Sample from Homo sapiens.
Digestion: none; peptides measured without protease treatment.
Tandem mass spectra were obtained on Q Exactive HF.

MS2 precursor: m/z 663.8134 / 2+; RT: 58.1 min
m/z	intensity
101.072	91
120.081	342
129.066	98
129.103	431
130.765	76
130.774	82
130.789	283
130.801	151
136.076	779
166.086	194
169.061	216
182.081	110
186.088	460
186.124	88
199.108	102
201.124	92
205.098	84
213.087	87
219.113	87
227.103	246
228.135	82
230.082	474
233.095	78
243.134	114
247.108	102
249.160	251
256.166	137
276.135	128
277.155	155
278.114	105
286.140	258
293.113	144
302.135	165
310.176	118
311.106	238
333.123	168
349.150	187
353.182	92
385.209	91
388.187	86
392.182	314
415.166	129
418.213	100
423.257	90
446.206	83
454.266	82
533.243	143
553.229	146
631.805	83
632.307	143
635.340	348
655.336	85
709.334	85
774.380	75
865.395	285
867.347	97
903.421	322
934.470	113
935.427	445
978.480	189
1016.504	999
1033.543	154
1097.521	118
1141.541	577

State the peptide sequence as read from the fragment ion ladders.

Precursor m/z = 663.8134, charge = 2+, neutral mass = 1325.612 Da.

y series, C-terminal residue first, counted from water plus a proton (19.018):
y1 182.081: +163.063 = Y
y2 310.176: +128.095 = K
y3 423.257: +113.081 = L/I
y5 635.340: +212.083 = tentatively D + P, order unknown
y7 865.395: +230.055 = a gap consistent with D + D
y8 978.480: +113.085 = L/I
y9 1141.541: +163.061 = Y
Spacing between the final y ion and MH+: 185.08 = tentatively A + N, or G + Q, order unknown

The b series is read from the N-terminus and starts from a proton (1.007):
b2 186.088: +185.081 = tentatively A + N, or G + Q, order unknown
b3 349.150: +163.062 = Y

That gives [185.081 Da]YL[230.055 Da][212.083 Da]LKY; these steps do not settle the rest. Each L may be isoleucine.

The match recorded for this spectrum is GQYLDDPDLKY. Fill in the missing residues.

185.081: GQ, 185.080 by calculation
230.055: DD, 230.054 by calculation
212.083: PD, 212.080 by calculation
Its calculated mass is 1325.614 Da, and the precursor gives 1325.612.

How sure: 0.99
Matched peaks: Imm-Q (101.072) | Imm-Y (136.076) | b2-17 (169.061) | y1 (182.081) | b2 (186.088) | y2 (310.176) | b3 (349.150) | int. YLD (392.182) | y3 (423.257) | int. PDLK (454.266) | y5 (635.340) | y7 (865.395) | y8 (978.480) | y9 (1141.541)